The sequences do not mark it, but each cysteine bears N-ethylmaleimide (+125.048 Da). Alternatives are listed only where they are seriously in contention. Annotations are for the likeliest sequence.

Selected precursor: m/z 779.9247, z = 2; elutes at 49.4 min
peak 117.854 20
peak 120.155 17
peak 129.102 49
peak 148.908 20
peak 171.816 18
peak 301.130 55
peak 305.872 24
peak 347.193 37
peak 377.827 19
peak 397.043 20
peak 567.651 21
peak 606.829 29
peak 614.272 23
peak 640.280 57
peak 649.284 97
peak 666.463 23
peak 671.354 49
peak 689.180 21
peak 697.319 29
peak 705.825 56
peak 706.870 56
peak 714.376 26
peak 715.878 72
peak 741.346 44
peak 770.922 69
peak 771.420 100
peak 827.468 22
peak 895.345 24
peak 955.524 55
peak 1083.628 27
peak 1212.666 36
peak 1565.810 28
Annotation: {"y1-H2O": 129.102, "y3": 347.193, "b10^2": 606.829, "b11^2": 671.354, "b12^2": 706.870, "b6": 714.376, "parent-H2O^2": 770.922, "parent-NH3^2": 771.420, "b7": 827.468, "b8": 955.524, "b9": 1083.628, "b10": 1212.666}
Possible identities:
1) IREEVSIQKEEAK (0.99)
Modified residues: none
Monoisotopic mass: 1557.8362 Da
Backbone bonds with an ion: 7 of 12
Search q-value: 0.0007
Protein match: GEO05313p1 (Dmel\CG1943, Q9VI56)
Observed mass: 1557.835 Da
Order not fixed by the main ion series: I1-S6

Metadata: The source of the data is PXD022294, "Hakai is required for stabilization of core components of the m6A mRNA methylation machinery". organism=Drosophila melanogaster. Recorded for this sample: strain: S2R+; material: cells; genotype: control knockdown (lacZ dsRNA). Digested with trypsin. Fragmentation: HCD; instrument: Q Exactive Plus.